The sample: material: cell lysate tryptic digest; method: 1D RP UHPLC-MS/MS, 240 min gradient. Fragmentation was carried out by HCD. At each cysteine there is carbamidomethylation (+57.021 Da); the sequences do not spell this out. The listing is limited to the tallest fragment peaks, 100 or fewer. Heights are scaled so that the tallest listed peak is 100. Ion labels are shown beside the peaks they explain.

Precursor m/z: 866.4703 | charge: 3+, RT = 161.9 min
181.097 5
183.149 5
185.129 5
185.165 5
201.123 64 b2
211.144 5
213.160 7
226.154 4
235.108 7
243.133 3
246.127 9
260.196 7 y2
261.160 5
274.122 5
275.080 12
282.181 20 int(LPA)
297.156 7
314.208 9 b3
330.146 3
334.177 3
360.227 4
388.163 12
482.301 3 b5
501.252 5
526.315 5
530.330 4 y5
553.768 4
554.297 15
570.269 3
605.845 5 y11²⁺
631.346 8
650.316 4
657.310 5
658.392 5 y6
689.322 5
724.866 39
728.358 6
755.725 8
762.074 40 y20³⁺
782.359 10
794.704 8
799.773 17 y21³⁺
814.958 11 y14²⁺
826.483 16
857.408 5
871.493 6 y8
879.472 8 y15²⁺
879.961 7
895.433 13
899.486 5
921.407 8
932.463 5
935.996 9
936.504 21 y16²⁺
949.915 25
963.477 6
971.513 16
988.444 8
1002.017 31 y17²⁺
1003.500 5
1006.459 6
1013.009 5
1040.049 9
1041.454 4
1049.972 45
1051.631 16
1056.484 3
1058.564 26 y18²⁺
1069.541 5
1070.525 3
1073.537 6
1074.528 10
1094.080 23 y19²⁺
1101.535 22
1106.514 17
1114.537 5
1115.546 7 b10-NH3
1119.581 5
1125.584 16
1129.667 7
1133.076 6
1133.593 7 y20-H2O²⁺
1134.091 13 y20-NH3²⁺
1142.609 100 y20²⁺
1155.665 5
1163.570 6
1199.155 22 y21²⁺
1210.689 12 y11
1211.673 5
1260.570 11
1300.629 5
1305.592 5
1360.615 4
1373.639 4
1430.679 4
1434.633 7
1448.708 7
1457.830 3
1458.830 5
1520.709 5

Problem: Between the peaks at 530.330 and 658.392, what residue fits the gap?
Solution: Measured gap 128.062 versus residue mass 128.059: a match to glutamine (Q).

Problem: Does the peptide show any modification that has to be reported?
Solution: No modification to report.

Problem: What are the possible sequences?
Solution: TVLPALMNEYRVPELNVQNGVLK
Posterior probability: 99%